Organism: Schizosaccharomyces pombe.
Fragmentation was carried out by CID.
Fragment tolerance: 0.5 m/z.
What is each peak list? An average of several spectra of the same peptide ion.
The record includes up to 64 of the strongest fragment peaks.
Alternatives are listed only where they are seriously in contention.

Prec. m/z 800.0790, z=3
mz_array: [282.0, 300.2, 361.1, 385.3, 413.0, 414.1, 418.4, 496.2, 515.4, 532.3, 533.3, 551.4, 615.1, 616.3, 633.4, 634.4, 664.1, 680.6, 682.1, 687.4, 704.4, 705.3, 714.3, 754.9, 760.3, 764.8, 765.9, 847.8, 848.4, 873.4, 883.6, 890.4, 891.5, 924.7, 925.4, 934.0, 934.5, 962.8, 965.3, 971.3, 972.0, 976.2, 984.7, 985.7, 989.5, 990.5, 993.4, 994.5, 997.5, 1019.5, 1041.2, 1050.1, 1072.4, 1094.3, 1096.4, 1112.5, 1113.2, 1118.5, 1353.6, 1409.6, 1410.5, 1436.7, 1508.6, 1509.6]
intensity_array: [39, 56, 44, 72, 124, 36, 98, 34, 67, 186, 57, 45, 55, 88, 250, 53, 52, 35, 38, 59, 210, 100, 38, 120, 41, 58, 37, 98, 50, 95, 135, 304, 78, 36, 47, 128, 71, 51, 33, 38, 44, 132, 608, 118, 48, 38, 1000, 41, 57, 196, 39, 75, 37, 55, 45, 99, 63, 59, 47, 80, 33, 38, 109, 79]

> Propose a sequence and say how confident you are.
  LSVIPDGIPAMSVEVWATNGWR | firm, 99%

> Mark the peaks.
993.4 [y18++], 984.7 [y18-H2O++], 890.4 [y7], 633.4 [y5], 704.4 [y6], 1019.5 [b20++], 532.3 [y4], 883.6 [b17++], 934.0 [b18++], 754.9 [b15++], 1508.6 [b15], 705.3 [y6 13C], 1112.5 [b21++], 418.4 [y3], 847.8 [b16++], 873.4 [y7-NH3], 616.3 [y5-NH3], 1409.6 [b14], 1509.6 [b15 13C], 891.5 [y7 13C], 1050.1 [y19++], 385.3 [a4], 687.4 [y6-NH3], 1118.5 [y9], 533.3 [y4 13C], 300.2 [b3], 634.4 [y5 13C], 989.5 [y8], 361.1 [y2], 990.5 [y8 13C], 1410.5 [b14 13C]